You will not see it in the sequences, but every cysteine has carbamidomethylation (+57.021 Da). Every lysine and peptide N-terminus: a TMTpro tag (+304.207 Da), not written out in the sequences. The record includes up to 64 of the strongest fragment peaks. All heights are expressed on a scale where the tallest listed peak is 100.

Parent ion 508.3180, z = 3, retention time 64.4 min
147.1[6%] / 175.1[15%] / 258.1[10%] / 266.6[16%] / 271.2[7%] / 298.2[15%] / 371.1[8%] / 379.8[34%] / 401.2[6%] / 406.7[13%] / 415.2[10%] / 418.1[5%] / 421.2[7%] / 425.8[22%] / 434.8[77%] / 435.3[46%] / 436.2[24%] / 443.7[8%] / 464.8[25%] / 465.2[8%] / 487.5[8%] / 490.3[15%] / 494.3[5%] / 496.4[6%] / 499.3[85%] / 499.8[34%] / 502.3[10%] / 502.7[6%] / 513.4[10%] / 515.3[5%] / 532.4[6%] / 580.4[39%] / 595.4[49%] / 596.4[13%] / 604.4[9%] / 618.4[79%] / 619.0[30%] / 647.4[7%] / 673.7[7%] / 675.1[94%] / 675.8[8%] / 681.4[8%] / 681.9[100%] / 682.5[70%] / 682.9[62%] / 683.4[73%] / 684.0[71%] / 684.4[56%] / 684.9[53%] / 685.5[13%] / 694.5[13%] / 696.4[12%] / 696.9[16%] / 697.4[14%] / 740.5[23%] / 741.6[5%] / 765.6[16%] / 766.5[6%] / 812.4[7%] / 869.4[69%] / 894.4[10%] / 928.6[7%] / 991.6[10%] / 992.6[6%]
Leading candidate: ARPEAVPPLLR, probability 99%
PTMs: only the fixed ones
Calculated monoisotopic mass: 1521.9316 Da
Matched intensity: 32%
Bonds covered: 9 of 10
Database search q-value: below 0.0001
Protein: Malonyl CoA-acyl carrier protein transacylase (KY5_7338, A0A291QLG2)
Location: 1633-1643
Explained peaks:
| m/z | ion |
|---|---|
| 675.1 | b10²⁺ |
| 618.4 | b9²⁺ |
| 595.4 | y5 |
| 379.8 | b4²⁺ |
| 464.8 | b6²⁺ |
| 740.5 | b4-H2O |
| 765.6 | y7 |
| 266.6 | b2²⁺ |
| 175.1 | y1 |
| 298.2 | y5²⁺ |
| 694.5 | y6 |
| 596.4 | y5 M+1 |
| 991.6 | y9 |
| 415.2 | b5²⁺ |
| 513.4 | b7²⁺ |
| 502.3 | prec-H2O³⁺ |
| 894.4 | y8 |
| 487.5 | y9-H2O²⁺ |
| 271.2 | y2-NH3 |
| 928.6 | b6 |
| 812.4 | b5-NH3 |
| 496.4 | y9²⁺ |
| 532.4 | b2 |
| 401.2 | y3 |
| 766.5 | y7 M+1 |
| 992.6 | y9 M+1 |
| 515.3 | b2-NH3 |
| 741.6 | b4-H2O M+1 |

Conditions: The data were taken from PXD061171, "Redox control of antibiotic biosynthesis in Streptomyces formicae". The sample was taken from Streptomyces formicae. Conditions of this sample: material: whole-cell biomass; medium: SFM agar; time: 5 days growth. Proteins were digested with trypsin. Recorded with CID fragmentation (instrument: Orbitrap Eclipse). Fragment masses are of low resolution, good to about 0.5 m/z.